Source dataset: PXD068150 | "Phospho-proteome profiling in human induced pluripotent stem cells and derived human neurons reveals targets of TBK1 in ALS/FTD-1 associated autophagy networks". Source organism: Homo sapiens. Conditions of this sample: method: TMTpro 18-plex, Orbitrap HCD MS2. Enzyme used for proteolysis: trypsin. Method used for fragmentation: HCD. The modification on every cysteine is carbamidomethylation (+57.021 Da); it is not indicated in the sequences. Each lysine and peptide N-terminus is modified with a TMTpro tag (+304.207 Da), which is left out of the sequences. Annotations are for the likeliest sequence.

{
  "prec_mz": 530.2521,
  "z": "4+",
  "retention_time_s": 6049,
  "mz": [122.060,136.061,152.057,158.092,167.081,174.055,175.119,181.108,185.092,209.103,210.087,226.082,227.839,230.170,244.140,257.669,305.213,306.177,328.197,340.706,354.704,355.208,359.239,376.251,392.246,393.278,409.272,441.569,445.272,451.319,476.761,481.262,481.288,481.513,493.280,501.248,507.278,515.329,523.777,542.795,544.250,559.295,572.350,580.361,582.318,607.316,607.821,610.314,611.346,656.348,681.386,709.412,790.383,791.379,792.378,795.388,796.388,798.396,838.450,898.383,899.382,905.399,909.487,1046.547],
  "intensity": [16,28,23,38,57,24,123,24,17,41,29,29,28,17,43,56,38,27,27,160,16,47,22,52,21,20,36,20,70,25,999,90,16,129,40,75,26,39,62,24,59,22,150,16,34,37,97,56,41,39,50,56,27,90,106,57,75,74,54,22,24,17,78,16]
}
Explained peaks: 158.092 y1-NH3 | 175.119 y1 | 305.213 whole tag | 355.208 y7^2 | 359.239 y3 | 376.251 b1 | 445.272 b2-H3PO4 | 515.329 y5 | 523.777 y10^2 | 559.295 y11^2 | 572.350 y6 | 607.821 y12^2 | 656.348 y13^2 | 709.412 y7 | 838.450 y8 | 909.487 y9 | 1046.547 y10
Leading candidate: AS(ph)PS(ph)PPAHAEHGGVLAR 99%
Modified residues: phosphorylation on S2 and phosphorylation on S4
Elemental formula: C79[13C]7H139N25[15N]2O31P2
Mass error: +0.6 ppm
Explained intensity: 25%
Cleavages seen: 12 of 16
Species: Homo sapiens
Neutral mass: 2116.979 Da
Order not fixed by the main ion series: S2-S4, G13-V14, L15-A16